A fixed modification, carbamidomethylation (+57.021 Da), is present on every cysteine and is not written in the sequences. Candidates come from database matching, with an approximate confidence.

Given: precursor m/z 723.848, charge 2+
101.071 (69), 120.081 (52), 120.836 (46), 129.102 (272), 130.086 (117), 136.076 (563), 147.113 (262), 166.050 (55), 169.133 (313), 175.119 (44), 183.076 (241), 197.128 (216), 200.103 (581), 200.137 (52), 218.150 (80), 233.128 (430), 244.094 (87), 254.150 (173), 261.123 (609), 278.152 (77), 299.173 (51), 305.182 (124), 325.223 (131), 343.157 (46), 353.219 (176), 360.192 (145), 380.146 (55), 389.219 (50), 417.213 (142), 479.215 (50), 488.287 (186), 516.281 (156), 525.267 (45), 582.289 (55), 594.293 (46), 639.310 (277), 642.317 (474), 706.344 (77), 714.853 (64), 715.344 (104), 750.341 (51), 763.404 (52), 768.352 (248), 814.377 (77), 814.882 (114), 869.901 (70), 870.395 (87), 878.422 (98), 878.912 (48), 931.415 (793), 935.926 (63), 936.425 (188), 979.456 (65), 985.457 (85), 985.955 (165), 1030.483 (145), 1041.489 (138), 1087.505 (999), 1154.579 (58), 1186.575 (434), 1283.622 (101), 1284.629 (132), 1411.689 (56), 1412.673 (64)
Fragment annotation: y_1-H2O+ 129.10 | y_1-NH3+ 130.09 | immonium Y 136.08 | y_1+ 147.11 | PV-CO internal 169.13 | PV internal 197.13 | y_2+ 218.15 | a_2+ 233.13 | EGG internal 244.09 | PVG internal 254.15 | b_2+ 261.12 | y_3+ 305.18 | PVGV internal 353.22 | b_3+ 360.19 | a_4+ 389.22 | b_4+ 417.21 | a_5+ 488.29 | b_5+ 516.28 | y_5+ 525.27 | y_6+ 582.29 | y_7+ 639.31 | y_13++ 642.32 | y_8-H2O+ 750.34 | y_8+ 768.35 | y_9+ 931.42 | b_10+ 979.46 | y_10+ 1030.48 | y_11+ 1087.51 | y_12+ 1186.58 | y_13+ 1283.62 | y_13+ iso1 1284.63
Best candidate: YPVGVYEGGGYSAK
Confidence: 0.99
PTMs: none; Elemental formula: C67H95N15O21; Calculated monoisotopic mass: 1445.6827 Da; Cleavages seen: 13 of 13; Neutral mass: 1445.681 Da
Likely also present: AQVDQSEGAEIYDKEEVMK (3+, m/z 723.67): b_2+ 200.10 | y_2+ 278.15 | b_3+ 299.17 | y_6+ 763.40 | y_8+ 1041.49 | y_9+ 1154.58

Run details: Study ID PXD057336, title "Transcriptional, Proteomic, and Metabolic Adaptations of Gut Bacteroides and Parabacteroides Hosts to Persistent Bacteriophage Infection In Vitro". Digestion of the proteins employed trypsin. Recorded with HCD fragmentation (instrument: Orbitrap Exploris 480).